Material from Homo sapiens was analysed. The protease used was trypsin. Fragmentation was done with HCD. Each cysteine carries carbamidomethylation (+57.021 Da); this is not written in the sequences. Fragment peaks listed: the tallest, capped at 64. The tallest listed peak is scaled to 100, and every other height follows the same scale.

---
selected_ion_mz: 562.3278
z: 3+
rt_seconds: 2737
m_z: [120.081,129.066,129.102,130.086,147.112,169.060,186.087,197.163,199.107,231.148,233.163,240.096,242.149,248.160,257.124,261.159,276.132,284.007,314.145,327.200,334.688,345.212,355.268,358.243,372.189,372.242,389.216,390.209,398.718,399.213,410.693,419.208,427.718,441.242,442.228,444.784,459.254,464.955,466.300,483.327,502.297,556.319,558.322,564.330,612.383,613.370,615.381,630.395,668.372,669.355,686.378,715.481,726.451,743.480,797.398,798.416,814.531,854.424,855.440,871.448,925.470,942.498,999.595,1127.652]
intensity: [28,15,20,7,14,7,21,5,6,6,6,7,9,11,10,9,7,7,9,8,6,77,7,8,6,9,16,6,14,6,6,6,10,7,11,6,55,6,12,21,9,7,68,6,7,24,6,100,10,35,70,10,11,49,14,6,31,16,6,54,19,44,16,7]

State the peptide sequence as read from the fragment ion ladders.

At charge 3+, a precursor m/z of 562.3278 gives a neutral mass of 1683.962 Da.

With water plus a proton (19.018) as the starting point, the y ladder from the C-terminus reads:
y1 147.112: +128.094 = K
y2 248.160: +101.048 = T
y3 345.212: +97.052 = P
y4 459.254: +114.042 = N
y5 558.322: +99.068 = V
y6 686.378: +128.056 = Q
y ion 942.498: +256.120 = a mass that would fit Q + Q
From the last y ion to the intact peptide (MH+): 742.47 = residues left unassigned

b-ion ladder, read starting at the N-terminus, from a single proton (1.007):
b ion 355.268: +354.261 = residues left unassigned
b ion 483.327: +128.059 = Q
b ion 630.395: +147.068 = F
b ion 743.480: +113.085 = L/I
b ion 999.595: +256.115 = a mass that would fit Q + Q
b ion 1127.652: +128.057 = Q

Reading, N- to C-terminus: {354.261}QFL{256.115}QVNPTK (unresolved stretches are given as masses). L = Leu or Ile.

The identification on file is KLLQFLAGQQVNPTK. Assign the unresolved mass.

354.261: KLL, 354.263 by calculation
256.115: AGQ, 256.117 by calculation
The peptide's calculated mass is 1683.967 Da.

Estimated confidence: high
Peak assignments: y1 at 147.112 | y2 at 248.160 | y3 at 345.212 | y4 at 459.254 | y5 at 558.322 | y6 at 686.378 | y9 at 942.498 | b3 at 355.268 | b4 at 483.327 | b5 at 630.395 | b6 at 743.480 | b6^2+ at 372.242 | b9 at 999.595 | b10 at 1127.652 | b10^2+ at 564.330 | y1-H2O at 129.102 | y1-NH3 at 130.086 | y3-H2O at 327.200 | y4-H2O at 441.242 | y4-NH3 at 442.228 | y6-H2O at 668.372 | y6-NH3 at 669.355 | y6-H2O^2+ at 334.688 | y7-H2O^2+ at 398.718 | y7-NH3^2+ at 399.213 | y8-NH3^2+ at 427.718 | y9-NH3 at 925.470 | b4-NH3 at 466.300 | b4-H2O^2+ at 233.163 | b5-H2O at 612.383 | b5-NH3 at 613.370 | b6-NH3 at 726.451 | a6 at 715.481 | prec-H2O^3+ at 556.319 | int. AG at 129.066 | int. GQ at 186.087 | int. PT at 199.107 | int. LQ at 242.149 | int. QQ at 257.124 | int. FL at 261.159 | int. QF at 276.132 | int. GQQ at 314.145 | int. LQF at 389.216 | int. LLQF at 502.297 | immonium F at 120.081